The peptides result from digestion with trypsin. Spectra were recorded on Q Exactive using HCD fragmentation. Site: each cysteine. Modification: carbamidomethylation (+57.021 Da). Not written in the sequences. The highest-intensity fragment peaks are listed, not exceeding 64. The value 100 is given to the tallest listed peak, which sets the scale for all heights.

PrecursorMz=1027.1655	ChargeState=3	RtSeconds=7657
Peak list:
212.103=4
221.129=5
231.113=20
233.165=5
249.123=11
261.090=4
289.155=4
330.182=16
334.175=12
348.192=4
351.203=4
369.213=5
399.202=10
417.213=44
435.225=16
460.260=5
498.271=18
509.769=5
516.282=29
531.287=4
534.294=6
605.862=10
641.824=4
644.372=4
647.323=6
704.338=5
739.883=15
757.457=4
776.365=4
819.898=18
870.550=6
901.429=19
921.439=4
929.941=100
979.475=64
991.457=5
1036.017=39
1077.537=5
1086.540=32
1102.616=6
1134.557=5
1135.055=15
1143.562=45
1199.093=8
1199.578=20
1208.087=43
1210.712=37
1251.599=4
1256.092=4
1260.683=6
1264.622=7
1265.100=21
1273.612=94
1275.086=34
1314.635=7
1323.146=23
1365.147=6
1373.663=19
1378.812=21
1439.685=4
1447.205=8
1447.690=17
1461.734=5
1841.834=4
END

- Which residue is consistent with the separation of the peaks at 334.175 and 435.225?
  A difference of 101.050 is observed; it matches threonine (T), residue mass 101.048.

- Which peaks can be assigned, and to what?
  460.260 y3, 509.769 y8(2+), 641.824 y10(2+), 739.883 y12(2+), 819.898 y13(2+), 901.429 y14(2+), 929.941 y15(2+), 979.475 y16(2+), 1036.017 y17(2+), 1086.540 y18(2+), 1143.562 y19(2+), 1208.087 y20(2+), 1273.612 y21(2+), 1323.146 y22(2+), 1373.663 y23(2+), 1447.205 y24(2+), 334.175 b3, 435.225 b4, 534.294 b5, 1264.622 y10-18, 1461.734 y12-17, 1841.834 y15-17, 1077.537 y18-18(2+), 1134.557 y19-18(2+), 1135.055 y19-17(2+), 1199.578 y20-17(2+), 1265.100 y21-17(2+), 1314.635 y22-17(2+), 1365.147 y23-17(2+), 417.213 b4-18, 516.282 b5-18, 647.323 b6-18, 776.365 b7-18, 991.457 b9-18, 221.129 int(FT-28), 231.113 int(FT-18), 249.123 int(FT), 261.090 int(ME), 330.182 int(VFT-18), 348.192 int(VFT)

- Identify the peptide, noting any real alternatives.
  1. SVFTVMENTLVGYCPVTYTTLNERER (secure)

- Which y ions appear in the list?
  y3, y8, y10, y12, y13, y14, y15, y16, y17, y18, y19, y20, y21, y22, y23 and y24.